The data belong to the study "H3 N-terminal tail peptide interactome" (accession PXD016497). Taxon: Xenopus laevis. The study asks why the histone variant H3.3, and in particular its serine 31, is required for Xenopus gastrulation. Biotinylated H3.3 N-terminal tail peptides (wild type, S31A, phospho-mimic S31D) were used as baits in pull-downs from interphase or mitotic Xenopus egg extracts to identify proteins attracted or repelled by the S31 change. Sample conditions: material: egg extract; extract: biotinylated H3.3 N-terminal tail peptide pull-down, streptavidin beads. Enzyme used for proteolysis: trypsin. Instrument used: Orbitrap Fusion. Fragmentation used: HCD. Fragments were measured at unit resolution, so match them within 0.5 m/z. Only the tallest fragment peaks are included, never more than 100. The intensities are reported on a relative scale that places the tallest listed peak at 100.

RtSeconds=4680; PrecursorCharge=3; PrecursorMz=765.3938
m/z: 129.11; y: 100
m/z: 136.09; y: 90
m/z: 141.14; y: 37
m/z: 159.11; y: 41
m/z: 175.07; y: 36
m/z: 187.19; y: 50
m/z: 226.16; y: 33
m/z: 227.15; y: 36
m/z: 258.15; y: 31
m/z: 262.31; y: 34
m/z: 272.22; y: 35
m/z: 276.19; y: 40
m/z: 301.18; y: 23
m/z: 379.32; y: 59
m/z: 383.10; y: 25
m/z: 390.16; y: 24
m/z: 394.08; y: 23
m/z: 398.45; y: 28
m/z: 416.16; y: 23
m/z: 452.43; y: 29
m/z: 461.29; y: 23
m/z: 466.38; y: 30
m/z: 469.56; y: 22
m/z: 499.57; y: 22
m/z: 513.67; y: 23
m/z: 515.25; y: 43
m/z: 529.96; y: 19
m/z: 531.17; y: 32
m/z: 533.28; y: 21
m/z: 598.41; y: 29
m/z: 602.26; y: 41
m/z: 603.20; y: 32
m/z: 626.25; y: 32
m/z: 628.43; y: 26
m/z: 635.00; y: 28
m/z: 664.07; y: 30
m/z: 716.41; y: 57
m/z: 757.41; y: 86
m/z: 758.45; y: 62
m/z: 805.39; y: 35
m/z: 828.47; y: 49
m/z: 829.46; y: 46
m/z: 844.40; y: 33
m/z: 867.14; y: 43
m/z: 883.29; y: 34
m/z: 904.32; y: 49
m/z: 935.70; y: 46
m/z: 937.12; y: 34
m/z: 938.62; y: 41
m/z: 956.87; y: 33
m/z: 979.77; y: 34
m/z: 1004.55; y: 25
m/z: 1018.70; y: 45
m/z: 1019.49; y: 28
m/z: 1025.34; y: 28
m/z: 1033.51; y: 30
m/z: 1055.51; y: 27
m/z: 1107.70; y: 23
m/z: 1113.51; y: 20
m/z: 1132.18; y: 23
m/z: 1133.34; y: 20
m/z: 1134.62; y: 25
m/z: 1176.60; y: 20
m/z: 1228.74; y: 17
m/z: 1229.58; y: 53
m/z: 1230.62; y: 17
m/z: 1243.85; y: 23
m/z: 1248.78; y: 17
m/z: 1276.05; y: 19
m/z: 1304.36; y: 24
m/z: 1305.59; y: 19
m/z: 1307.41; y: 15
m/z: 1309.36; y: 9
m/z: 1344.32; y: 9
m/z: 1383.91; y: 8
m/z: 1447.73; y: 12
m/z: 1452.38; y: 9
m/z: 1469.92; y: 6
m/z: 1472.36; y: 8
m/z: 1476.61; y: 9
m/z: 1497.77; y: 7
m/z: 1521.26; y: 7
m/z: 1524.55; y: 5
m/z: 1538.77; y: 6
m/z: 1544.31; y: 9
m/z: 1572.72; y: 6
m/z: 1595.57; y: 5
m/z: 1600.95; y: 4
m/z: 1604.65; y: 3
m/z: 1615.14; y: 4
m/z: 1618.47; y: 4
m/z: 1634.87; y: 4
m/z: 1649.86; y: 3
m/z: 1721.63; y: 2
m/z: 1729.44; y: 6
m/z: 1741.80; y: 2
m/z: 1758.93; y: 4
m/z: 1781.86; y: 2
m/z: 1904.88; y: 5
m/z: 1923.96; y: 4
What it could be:
- TGVFQLTDKGLTEFPEDLQR (0.99)
Mass error: +0.2 ppm; Share of listed intensity explained: 22%; Bonds covered: 11 of 19; From protein: Leucine-rich repeat-containing protein 57 (lrrc57, Q6INV3); Precursor neutral mass: 2293.160 Da; Residues whose order the peaks leave open: T1-G2, F4-Q5, L6-L11, L18-Q19
Peak identities:
mz,ion
141.14,b2-H2O
159.11,b2
175.07,y1
258.15,b3
379.32,y6²⁺
416.16,y3
515.25,b5-H2O or b10-H2O²⁺
531.17,y4
533.28,b5
628.43,b6-H2O
757.41,y6
844.40,b8-H2O
904.32,y7
1033.51,y8
1134.62,y9
1634.87,b15